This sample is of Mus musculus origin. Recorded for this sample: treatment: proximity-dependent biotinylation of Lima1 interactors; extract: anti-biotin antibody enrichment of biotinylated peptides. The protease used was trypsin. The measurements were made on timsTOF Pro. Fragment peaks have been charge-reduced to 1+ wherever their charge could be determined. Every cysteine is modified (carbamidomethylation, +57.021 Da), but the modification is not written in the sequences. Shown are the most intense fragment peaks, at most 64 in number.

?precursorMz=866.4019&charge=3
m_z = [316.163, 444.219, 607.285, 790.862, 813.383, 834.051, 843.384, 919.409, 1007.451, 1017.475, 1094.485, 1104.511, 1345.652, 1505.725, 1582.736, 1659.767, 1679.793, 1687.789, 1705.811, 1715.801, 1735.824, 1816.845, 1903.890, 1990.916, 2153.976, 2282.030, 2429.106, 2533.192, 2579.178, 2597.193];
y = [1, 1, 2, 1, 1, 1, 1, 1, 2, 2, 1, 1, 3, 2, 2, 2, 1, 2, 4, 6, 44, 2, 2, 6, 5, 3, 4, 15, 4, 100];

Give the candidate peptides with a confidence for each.
PAFQYSSHVSLQASSGHM(+15.99)WGTFR (very likely)

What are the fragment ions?
  2597.193 precursor
  1990.916 y18
  2153.976 y19
  2429.106 y21
  1345.652 b12
  2282.030 y20
  1816.845 y16
  607.285 b5
  1903.890 y17
  1007.451 y8
  1017.475 b9
  813.383 y6
  444.219 b4
  834.051 y22^3+
  316.163 b3
  1094.485 y9
  1679.793 y15
  1104.511 b10
  790.862 y14^2+